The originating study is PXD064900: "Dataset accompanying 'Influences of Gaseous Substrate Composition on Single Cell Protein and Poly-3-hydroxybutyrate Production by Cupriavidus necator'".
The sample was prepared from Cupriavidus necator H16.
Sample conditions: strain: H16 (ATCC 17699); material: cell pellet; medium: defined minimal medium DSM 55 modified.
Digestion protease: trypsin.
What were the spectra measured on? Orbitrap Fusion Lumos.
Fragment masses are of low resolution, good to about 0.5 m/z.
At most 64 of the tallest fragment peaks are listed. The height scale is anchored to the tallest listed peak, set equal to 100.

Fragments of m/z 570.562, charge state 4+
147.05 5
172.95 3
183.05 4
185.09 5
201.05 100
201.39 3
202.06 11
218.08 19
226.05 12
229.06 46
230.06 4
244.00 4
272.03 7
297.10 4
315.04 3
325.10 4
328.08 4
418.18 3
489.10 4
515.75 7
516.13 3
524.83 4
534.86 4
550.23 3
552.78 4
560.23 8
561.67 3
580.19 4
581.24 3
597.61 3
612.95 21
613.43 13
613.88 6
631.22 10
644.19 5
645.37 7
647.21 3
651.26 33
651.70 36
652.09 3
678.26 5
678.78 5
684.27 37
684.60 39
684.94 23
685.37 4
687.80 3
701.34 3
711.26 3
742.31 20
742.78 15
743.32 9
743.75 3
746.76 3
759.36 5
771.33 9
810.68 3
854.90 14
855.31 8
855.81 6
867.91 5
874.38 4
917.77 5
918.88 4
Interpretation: DLVDGAPKPVKEGVDKAAAAEAK (99%)
PTMs: none; Chemical formula: C99H167N27O34; Monoisotopic mass: 2278.2169 Da; Share of listed intensity explained: 55%; Protein: Large ribosomal subunit protein bL12 (rplL, Q0K605); Position in protein: 89-111; Taxon: Cupriavidus necator
Peak identities: 147.05: y1, 201.05: a2, 218.08: y2, 229.06: b2, 328.08: b3, 418.18: y4, 489.10: y5, 515.75: y11²⁺, 560.23: y6, 612.95: y19³⁺, 631.22: y7, 651.70: y20³⁺, 684.60: y21³⁺, 684.94: y14-H2O²⁺, 742.78: y15²⁺, 759.36: y8, 854.90: y17²⁺, 874.38: y9